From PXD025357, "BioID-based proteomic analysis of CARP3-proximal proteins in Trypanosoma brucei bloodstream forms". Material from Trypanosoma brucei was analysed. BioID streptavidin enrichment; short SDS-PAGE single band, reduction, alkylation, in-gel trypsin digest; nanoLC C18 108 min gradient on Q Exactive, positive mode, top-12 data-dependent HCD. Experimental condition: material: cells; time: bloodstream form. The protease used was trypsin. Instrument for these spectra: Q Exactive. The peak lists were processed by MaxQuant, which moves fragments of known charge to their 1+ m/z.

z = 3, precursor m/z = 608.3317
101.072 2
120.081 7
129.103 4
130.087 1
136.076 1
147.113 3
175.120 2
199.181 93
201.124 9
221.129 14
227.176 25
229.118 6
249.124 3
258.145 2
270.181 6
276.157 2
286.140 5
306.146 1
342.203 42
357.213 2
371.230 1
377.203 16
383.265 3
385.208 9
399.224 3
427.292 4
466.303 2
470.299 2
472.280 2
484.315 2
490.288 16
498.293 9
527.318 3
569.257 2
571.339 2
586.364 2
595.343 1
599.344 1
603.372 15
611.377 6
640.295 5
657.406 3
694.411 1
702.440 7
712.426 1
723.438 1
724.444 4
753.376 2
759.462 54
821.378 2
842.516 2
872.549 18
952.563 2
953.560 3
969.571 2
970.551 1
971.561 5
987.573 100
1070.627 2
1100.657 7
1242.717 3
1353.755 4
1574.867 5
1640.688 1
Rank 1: TFGFQTAVEK[Carbamidomethyl]AVQAIR, probability 40% / anything else, probability 60%
Peaks accounted for:
101.072 2 Q immonium
120.081 7 F immonium
129.103 4 unassigned
130.087 1 unassigned
136.076 1 unassigned
147.113 3 unassigned
175.120 2 y1
199.181 93 unassigned
201.124 9 unassigned
221.129 14 a2
227.176 25 unassigned
229.118 6 unassigned
249.124 3 b2
258.145 2 unassigned
270.181 6 unassigned
276.157 2 unassigned
286.140 5 unassigned
306.146 1 b3
342.203 42 unassigned
357.213 2 unassigned
371.230 1 unassigned
377.203 16 unassigned
383.265 3 unassigned
385.208 9 unassigned
399.224 3 unassigned
427.292 4 unassigned
466.303 2 unassigned
470.299 2 unassigned
472.280 2 unassigned
484.315 2 unassigned
490.288 16 unassigned
498.293 9 unassigned
527.318 3 unassigned
569.257 2 unassigned
571.339 2 y10 2+
586.364 2 y5
595.343 1 unassigned
599.344 1 unassigned
603.372 15 unassigned
611.377 6 unassigned
640.295 5 unassigned
657.406 3 y6
694.411 1 unassigned
702.440 7 unassigned
712.426 1 unassigned
723.438 1 unassigned
724.444 4 unassigned
753.376 2 unassigned
759.462 54 unassigned
821.378 2 unassigned
842.516 2 y7
872.549 18 unassigned
952.563 2 unassigned
953.560 3 y8-H2O
969.571 2 unassigned
970.551 1 unassigned
971.561 5 y8
987.573 100 unassigned
1070.627 2 y9
1100.657 7 unassigned
1242.717 3 y11
1353.755 4 y12-NH3
1574.867 5 y14
1640.688 1 unassigned